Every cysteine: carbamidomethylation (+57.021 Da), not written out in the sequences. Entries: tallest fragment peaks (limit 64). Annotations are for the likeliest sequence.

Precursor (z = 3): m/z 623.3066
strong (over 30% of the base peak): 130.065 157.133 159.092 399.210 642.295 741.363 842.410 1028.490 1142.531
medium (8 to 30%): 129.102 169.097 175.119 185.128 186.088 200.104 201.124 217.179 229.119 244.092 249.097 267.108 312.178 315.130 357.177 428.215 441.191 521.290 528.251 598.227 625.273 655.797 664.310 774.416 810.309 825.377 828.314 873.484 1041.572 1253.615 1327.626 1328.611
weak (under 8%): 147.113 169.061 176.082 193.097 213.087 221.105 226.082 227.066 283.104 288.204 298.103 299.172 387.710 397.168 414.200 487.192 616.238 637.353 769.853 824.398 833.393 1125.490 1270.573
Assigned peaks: 175.12 -> y1 +R; 312.18 -> y2 +H; 399.21 -> y3 +S; 528.25 -> y4 +E; 642.30 -> y5 +N; 741.36 -> y6 +V; 842.41 -> y7 +T; 1028.49 -> y8 +W; 1142.53 -> y9 +N; 664.31 -> y11^2+ +GQ; 185.13 -> b2 +LA; 428.22 -> b4 +QD; 625.27 -> y5-NH3; 824.40 -> y7-H2O; 825.38 -> y7-NH3; 655.80 -> y11-NH3^2+; 769.85 -> y13-NH3^2+; 833.39 -> y14-H2O^2+; 157.13 -> a2; 186.09 -> int. GQ; 200.10 -> int. AQ; 201.12 -> int. TV; 229.12 -> int. DL; 244.09 -> int. QD; 299.17 -> int. LGQ; 315.13 -> int. AQD; 357.18 -> int. QDL; 414.20 -> int. QDLG; 159.09 -> immonium W
Match: LAQDLGQNWTVNESHR 99%
Error: +0.4 ppm
Bond coverage: 12 of 15
Protein: Nucleotide-binding protein SMU_1306c (SMU_1306c, Q8DTM7)
Protein positions: 269-284
Taxon: Streptococcus mutans
Measured neutral mass: 1866.898 Da
Residues whose order the peaks leave open: L1-A2, Q3-D4, G6-Q7
Likely interfering peptide: EHGYEPDPAVHEIFTK, charge 3, m/z 623.63; its peaks: 147.11 -> y1; 267.11 -> b2; 487.19 -> b4; 616.24 -> b5; 637.35 -> y5; 774.42 -> y6; 828.31 -> b7; 873.48 -> y7; 1041.57 -> y9

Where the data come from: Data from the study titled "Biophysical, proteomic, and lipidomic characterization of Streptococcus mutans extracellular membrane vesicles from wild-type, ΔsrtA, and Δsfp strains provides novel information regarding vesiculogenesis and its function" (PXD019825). Sample origin: Streptococcus mutans serotype C. Conditions of this sample: material: cytoplasmic membrane; medium: Terleckyj defined medium; genotype: srtA deletion. Protein digestion was performed with trypsin. Instrument: Q Exactive HF.